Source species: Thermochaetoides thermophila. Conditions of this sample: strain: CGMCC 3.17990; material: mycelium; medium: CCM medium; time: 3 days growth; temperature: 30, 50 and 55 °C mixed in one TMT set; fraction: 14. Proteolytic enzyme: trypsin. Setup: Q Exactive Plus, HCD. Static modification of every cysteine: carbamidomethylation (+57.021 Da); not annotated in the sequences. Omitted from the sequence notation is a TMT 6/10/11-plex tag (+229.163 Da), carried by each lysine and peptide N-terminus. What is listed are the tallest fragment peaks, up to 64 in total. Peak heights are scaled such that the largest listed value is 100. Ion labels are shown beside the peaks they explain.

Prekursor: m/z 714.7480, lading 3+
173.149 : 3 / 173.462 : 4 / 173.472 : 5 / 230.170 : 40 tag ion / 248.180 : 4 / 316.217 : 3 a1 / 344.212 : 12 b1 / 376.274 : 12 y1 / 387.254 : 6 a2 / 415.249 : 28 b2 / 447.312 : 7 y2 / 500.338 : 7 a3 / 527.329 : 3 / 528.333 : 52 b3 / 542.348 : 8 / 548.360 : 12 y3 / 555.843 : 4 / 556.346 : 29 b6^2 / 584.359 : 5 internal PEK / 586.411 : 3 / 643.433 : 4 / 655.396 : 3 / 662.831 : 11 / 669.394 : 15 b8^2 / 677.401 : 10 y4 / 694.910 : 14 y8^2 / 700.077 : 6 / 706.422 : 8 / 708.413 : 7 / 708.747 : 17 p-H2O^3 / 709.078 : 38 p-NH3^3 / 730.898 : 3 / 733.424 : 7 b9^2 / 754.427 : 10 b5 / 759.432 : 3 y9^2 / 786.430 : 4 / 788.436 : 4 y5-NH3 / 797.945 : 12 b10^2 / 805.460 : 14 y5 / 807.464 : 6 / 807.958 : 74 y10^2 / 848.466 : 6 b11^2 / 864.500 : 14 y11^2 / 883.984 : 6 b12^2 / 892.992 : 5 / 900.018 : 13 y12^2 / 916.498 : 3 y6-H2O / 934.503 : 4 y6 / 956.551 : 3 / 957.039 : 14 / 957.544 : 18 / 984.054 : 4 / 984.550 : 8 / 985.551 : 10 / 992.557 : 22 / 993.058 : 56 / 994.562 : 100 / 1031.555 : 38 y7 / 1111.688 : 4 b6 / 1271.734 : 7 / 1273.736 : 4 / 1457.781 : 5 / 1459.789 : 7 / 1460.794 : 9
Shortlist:
1) NALPEKPEQETAK	99%
Modified residues: only the fixed ones
Elemental formula: C86[13C]12H163N20[15N]3O29
Theoretical neutral mass: 2141.2301 Da
Bonds covered: 12 of 12
Protein's organism: Chaetomium thermophilum
Neutral mass: 2141.222 Da